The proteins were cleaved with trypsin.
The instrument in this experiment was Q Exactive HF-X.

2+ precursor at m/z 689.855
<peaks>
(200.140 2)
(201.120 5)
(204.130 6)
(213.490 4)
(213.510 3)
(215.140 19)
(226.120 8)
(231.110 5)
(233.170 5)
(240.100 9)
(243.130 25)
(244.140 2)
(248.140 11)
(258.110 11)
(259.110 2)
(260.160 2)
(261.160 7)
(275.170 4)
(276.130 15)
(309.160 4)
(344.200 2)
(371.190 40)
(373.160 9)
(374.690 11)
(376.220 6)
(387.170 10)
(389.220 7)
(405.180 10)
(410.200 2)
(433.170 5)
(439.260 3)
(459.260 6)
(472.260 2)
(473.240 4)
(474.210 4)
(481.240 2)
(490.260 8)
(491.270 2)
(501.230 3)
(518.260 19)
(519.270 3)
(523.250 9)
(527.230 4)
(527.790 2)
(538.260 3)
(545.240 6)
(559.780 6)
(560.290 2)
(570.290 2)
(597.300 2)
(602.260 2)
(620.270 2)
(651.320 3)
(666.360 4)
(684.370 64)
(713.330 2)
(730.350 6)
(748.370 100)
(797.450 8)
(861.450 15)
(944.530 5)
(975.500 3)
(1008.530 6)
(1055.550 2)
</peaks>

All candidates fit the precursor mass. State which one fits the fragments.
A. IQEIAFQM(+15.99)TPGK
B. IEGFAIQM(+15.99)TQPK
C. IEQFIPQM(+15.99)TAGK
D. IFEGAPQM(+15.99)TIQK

Option C: IEQFIPQM(+15.99)TAGK. Matched b and y fragment ions: 2 for A, 5 for B, 11 for C and 5 for D.

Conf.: 0.99
Identified fragments: 275.170: y3, 376.220: y4, 523.250: y5, 651.320: y6, 748.370: y7, 374.690: y7²⁺, 861.450: y8, 1008.530: y9, 243.130: b2, 371.190: b3, 518.260: b4, 684.370: y7-CH4SO, 730.350: y7-H2O, 797.450: y8-CH4SO, 559.780: y10-H2O²⁺, 560.290: y10-NH3²⁺, 501.230: b4-NH3, 215.140: a2, 226.120: int(PQ), 240.100: int(EQ-H2O), 258.110: int(EQ), 261.160: int(FI), 389.220: int(QFI), 405.180: int(EQF), 545.240: int(PQM(+15.99)TA), 602.260: int(PQM(+15.99)TAG)